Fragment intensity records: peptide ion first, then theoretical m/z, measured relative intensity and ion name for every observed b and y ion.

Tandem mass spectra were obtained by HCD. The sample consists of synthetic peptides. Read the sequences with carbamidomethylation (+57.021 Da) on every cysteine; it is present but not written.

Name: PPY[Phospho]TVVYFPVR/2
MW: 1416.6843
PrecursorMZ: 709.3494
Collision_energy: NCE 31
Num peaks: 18
175.1190 12 y1+
195.1128 2 b2+
371.2401 12 y3+
438.1425 5 b3+
518.3085 12 y4+
539.1901 4 b4+
638.2585 5 b5+
660.8231 100 y10++
681.3719 19 y5+
737.3270 10 b6+
780.4403 17 y6+
879.5087 7 y7+
900.3903 6 b7+
980.5564 12 y8+
1047.4587 9 b8+
1223.5861 10 y9+
1243.5798 3 b10+
1320.6388 12 y10+

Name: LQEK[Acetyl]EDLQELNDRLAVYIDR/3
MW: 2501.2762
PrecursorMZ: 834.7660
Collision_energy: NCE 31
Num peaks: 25
175.1190 33 y1+
242.1499 47 b2+
290.1459 2 y2+
371.1925 11 b3+
403.2299 2 y3+
503.2956 16 y8++
541.2980 4 b4+
560.8091 3 y9++
566.2933 7 y4+
617.8306 9 y10++
665.3617 4 y5+
670.3406 2 b5+
674.3726 20 y11++
736.3988 5 y6+
738.8939 20 y12++
802.9232 26 y13++
849.4828 5 y7+
859.4652 55 y14++
898.4517 1 b7+
916.9787 57 y15++
981.5000 70 y16++
1005.5840 4 y8+
1066.5527 51 y17++
1131.0741 100 y18++
1195.1034 2 y19++

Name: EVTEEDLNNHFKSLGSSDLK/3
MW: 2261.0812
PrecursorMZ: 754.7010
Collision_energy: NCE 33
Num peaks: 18
147.1128 45 y1+
229.1183 59 b2+
260.1969 100 y2+
549.2878 7 y5+
606.3093 43 y6+
609.8275 14 y11++
666.8489 11 y12++
719.3934 11 y7+
723.8704 32 y13++
780.4125 43 y14++
806.4254 57 y8+
828.8969 9 b14++
837.9259 64 y15++
902.4472 91 y16++
934.5204 41 y9+
966.9685 39 y17++
1017.4924 95 y18++
1081.5887 14 y10+

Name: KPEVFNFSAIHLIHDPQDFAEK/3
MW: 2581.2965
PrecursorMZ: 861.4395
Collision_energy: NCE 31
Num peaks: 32
147.1128 23 y1+
226.1550 17 b2+
276.1554 15 y2+
347.1925 13 y3+
355.1976 9 b3+
454.2660 11 b4+
494.2609 26 y4+
543.7462 6 y9++
601.3344 6 b5+
609.2878 11 y5+
635.8326 57 b11++
692.3746 32 b12++
725.3597 9 y12++
748.9166 9 b13++
834.3992 94 y7+
862.4457 100 b7+
874.9596 19 b15++
949.4261 23 y8+
991.4919 6 y17++
1020.5149 17 b9+
1045.0287 13 b18++
1065.0261 9 y18++
1086.4851 38 y9+
1133.5990 38 b10+
1179.0817 9 y20++
1199.5691 21 y10+
1218.6028 6 b21++
1227.6080 13 y21++
1270.6578 6 b11+
1312.6532 13 y11+
1449.7122 11 y12+
1496.8260 6 b13+

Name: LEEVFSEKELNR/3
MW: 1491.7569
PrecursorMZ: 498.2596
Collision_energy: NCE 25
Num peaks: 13
243.1339 22 b2+
372.1765 3 b3+
402.2459 1 y3+
438.2327 4 y7++
511.7669 15 y8++
531.2885 3 y4+
561.3011 14 y9++
625.8224 100 y10++
659.3835 2 y5+
690.3437 58 y11++
788.4261 1 y6+
875.4581 3 y7+
1022.5266 2 y8+

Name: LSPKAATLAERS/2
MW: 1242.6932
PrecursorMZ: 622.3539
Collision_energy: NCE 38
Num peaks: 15
201.1234 5 b2+
262.1510 7 y2+
391.1936 3 y3+
462.2307 9 y4+
473.7694 22 y9++
497.3082 3 b5+
522.2958 31 y10++
565.8118 11 y11++
575.3148 11 y5+
676.3624 25 y6+
747.3995 49 y7+
818.4366 100 y8+
946.5316 24 y9+
1043.5844 16 y10+
1130.6165 1 y11+

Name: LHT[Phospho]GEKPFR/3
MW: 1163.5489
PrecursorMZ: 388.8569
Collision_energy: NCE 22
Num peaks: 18
175.1190 5 y1+
210.1237 30 y3++
251.1503 39 b2+
274.1712 6 y4++
322.1874 5 y2+
338.6925 1 y5++
367.2032 18 y6++
373.6653 9 b6++
419.2401 100 y3+
432.1643 5 b3+
457.7102 11 y7++
489.1857 1 b4+
495.7259 1 b8++
526.2397 96 y8++
547.3351 5 y4+
618.2283 24 b5+
733.3992 4 y6+
746.3233 3 b6+

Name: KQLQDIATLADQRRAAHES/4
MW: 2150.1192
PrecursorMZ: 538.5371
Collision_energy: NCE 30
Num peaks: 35
106.0499 4 y1+
235.0925 2 y2+
249.6554 3 b4++
257.1608 3 b2+
307.1689 10 b5++
318.8336 14 y8+++
357.1760 3 y9+++
363.7109 2 b6++
370.2449 8 b3+
399.2294 2 b7++
418.5497 2 y11+++
449.7533 2 b8++
452.2322 10 y12+++
475.9113 15 y13+++
477.7468 20 y8++
498.3035 4 b4+
513.6060 3 y14+++
535.2603 4 y9++
551.9483 2 y15+++
570.7789 19 y10++
594.6345 2 y16+++
613.3304 62 b5+
627.3209 26 y11++
632.3292 4 y17+++
639.6853 26 b17+++
675.0154 2 y18+++
677.8447 78 y12++
682.6995 2 b18+++
713.3633 100 y13++
726.4145 13 b6+
769.9053 7 y14++
797.4516 4 b7+
827.4188 13 y15++
891.4481 4 y16++
898.4993 1 b8+

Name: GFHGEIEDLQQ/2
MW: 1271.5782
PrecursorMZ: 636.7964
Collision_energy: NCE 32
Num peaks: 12
147.0764 68 y1+
205.0972 8 b2+
275.1350 9 y2+
342.1561 15 b3+
399.1775 5 b4+
443.1905 10 b8++
528.2201 23 b5+
641.3042 28 b6+
770.3468 24 b7+
885.3737 100 b8+
998.4578 46 b9+
1126.5164 11 b10+

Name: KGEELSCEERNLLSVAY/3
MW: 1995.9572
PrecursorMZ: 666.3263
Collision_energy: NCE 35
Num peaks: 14
182.0812 100 y1+
186.1237 2 b2+
253.1183 44 y2+
315.1663 3 b3+
444.2089 4 b4+
557.2930 6 b5+
609.7746 3 b10++
644.3250 3 b6+
666.7961 17 b11++
723.3381 29 b12++
779.8801 21 b13++
823.3961 38 b14++
872.9304 9 b15++
908.4489 6 b16++

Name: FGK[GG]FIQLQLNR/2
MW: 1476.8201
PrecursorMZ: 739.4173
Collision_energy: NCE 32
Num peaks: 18
175.1190 9 y1+
205.0972 2 b2+
289.1619 11 y2+
402.2459 16 y3+
447.2350 56 b3+
530.3045 28 y4+
594.3035 21 b4+
637.3724 12 y9++
643.3886 37 y5+
665.8831 4 y10++
707.3875 11 b5+
771.4471 75 y6+
835.4461 6 b6+
884.5312 68 y7+
948.5302 5 b7+
1031.5996 100 y8+
1273.7375 3 y9+
1330.7590 3 y10+